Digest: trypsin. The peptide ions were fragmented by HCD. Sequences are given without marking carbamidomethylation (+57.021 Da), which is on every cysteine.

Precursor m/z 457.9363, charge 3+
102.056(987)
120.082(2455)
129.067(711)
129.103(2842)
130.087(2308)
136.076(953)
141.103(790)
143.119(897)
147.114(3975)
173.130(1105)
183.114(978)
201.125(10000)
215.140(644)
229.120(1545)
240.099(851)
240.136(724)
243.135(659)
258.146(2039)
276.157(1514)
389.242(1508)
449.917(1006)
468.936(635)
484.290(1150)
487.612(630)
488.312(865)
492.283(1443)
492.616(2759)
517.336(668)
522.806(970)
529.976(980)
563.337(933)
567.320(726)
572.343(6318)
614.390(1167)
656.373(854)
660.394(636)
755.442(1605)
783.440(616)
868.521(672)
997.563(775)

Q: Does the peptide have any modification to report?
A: No, nothing to report.

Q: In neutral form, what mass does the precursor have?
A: 1370.787 Da, the result of (m/z minus 1.00728) times 3.

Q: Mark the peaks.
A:
  147.114 y1
  276.157 y2
  389.242 y3
  488.312 y4
  660.394 y6
  522.806 y9++
  572.343 y10++
  229.120 b2
  484.290 b4
  783.440 b7
  492.283 b9++
  129.103 y1-H2O
  130.087 y1-NH3
  258.146 y2-H2O
  563.337 y10-H2O++
  201.125 a2
  755.442 a7
  215.140 int IE-CO
  243.135 int IE
  102.056 imm(E)

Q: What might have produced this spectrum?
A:
#1 DLVRVEATVIEK | 99%

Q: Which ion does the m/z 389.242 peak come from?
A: The annotation at m/z 389.242 is y3, which stands for the last 3 residues (IEK), charge 1+.

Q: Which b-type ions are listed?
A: b2, b4, b7 and b9.

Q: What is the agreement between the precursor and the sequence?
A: Referenced to the computed m/z of 457.9329, the error is +7.4 ppm.